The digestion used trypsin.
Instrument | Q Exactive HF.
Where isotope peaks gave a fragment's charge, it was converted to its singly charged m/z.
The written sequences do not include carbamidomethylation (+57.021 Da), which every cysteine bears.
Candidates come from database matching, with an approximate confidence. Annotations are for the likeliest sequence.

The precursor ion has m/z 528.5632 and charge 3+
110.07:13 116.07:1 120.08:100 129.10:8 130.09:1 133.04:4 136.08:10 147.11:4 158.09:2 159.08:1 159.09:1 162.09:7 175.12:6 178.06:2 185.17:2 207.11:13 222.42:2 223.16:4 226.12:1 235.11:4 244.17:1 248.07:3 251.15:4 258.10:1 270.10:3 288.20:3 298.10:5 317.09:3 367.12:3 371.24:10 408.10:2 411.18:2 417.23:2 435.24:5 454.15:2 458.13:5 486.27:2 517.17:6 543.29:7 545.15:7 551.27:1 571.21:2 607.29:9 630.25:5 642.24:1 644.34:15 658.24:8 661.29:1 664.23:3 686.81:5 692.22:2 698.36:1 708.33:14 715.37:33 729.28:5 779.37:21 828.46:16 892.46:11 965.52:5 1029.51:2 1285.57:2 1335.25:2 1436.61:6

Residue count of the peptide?
A total of 13 residues.

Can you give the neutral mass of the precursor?
Subtract 1.00728 from the m/z and multiply the result by 3: 1582.668 Da.

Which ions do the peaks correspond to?
F immonium at 120.08; y7-CH4SO at 715.37; y7 at 779.37; y8-CH4SO at 828.46; y6-CH4SO at 644.34; y6 at 708.33; a2 at 207.11; H immonium at 110.07; y8 at 892.46; y3-CH4SO at 371.24; y5 at 607.29; y5-CH4SO at 543.29; y1 at 175.12; y12 at 1436.61; internal-CH at 298.10; internal-CCH at 458.13; y9-CH4SO at 965.52; y3 at 435.24; C(cam) immonium at 133.04; internal-HL at 251.15; b2 at 235.11; internal-HL-CO at 223.16; internal-SC at 248.07; a5 at 664.23; internal-CH-CO at 270.10; y2 at 288.20; y11-CH4SO at 1285.57; y9 at 1029.51; b5 at 692.22; internal-CHL at 411.18; internal-SCC at 408.10; y4-CH4SO at 486.27; y1-NH3 at 158.09; y3-H2O at 417.23; internal-CCHL at 571.21; internal-TG at 159.08

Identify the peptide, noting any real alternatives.
FSCCHLATGDM(+15.99)LR
How sure: almost certain, 99%
Other candidates: none in contention

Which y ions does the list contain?
y1, y2, y3, y5, y6, y7, y8, y9 and y12.